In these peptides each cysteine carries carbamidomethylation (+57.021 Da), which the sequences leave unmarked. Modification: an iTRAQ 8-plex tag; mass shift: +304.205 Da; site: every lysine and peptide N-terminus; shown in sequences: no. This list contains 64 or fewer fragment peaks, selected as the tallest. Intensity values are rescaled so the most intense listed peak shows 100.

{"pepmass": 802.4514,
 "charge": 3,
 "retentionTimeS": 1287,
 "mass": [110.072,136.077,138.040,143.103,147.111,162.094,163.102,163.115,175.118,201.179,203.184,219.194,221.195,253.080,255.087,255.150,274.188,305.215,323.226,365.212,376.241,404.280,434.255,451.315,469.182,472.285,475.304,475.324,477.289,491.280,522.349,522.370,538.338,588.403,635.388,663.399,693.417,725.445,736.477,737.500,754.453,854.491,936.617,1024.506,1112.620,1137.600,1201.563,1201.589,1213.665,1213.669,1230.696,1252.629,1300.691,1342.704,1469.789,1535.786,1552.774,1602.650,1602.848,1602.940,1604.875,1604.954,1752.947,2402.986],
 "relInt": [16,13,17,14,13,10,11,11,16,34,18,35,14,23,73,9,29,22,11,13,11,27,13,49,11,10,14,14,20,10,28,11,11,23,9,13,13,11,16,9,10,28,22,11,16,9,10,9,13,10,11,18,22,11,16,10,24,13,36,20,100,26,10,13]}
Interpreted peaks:
451.315,y1 +K
522.349,y2 +A
736.477,y4 +TI
936.617,y6 +TV
404.280,b1 +V
475.324,b2 +A
588.403,b3 +I
854.491,b5 +HE
477.289,b6(2+) +V
1213.665,b8 +ME
1469.789,b10 +QQ
1752.947,b13-18
110.072,H immonium
305.215,whole tag
Proposed peptide: VAIHEVMEQQTVTIAK
Posterior probability: 99%
Close rivals: none found
Formula: C92[13C]14H181N27[15N]2O31S
Calculated monoisotopic mass: 2404.3609 Da
Precursor mass error: -11.9 ppm
Backbone bonds with an ion: 10 of 15
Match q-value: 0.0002
Order not shown by the fragments: H4-E5, M7-E8, T11-V12, T13-I14

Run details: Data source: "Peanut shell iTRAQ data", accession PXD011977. Sample from Arachis hypogaea. Experimental condition: run type: fraction series; material: shell; extract: high-pH reversed-phase peptide fraction; itraq channels: mixed treatment conditions. Proteolytic enzyme: trypsin. The instrument used was TripleTOF 5600.